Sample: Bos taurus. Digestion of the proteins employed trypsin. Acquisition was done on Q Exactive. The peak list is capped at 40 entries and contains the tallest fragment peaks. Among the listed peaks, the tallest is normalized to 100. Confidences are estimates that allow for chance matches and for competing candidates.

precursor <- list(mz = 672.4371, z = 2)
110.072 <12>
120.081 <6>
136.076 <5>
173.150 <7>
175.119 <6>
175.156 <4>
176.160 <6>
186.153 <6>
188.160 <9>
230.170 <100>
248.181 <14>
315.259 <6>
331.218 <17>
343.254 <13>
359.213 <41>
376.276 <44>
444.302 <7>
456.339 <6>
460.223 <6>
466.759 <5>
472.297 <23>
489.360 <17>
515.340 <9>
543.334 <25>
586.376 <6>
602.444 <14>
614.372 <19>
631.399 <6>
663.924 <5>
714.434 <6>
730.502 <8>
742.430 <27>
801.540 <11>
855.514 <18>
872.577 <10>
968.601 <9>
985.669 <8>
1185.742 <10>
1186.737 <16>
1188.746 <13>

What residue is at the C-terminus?
That is lysine (K).

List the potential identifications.
[+229.1629]-ELAAQLIK[+229.1629] (confident)

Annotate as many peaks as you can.
230.17: tag ion | 331.22: a1 | 359.21: b1 | 376.28: y1 | 444.30: a2 | 472.30: b2 | 489.36: y2 | 515.34: a3 | 543.33: b3 | 586.38: a4 | 602.44: y3 | 614.37: b4 | 663.92: parent-NH3++ | 714.43: a5 | 730.50: y4 | 742.43: b5 | 801.54: y5 | 855.51: b6 | 872.58: y6 | 968.60: b7 | 985.67: y7

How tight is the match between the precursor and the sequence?
Expected m/z 672.4368; deviation +0.5 ppm.

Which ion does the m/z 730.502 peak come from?
The peak at m/z 730.502 is the ion y4, which here means the last 4 residues (QLIK), charge 1+.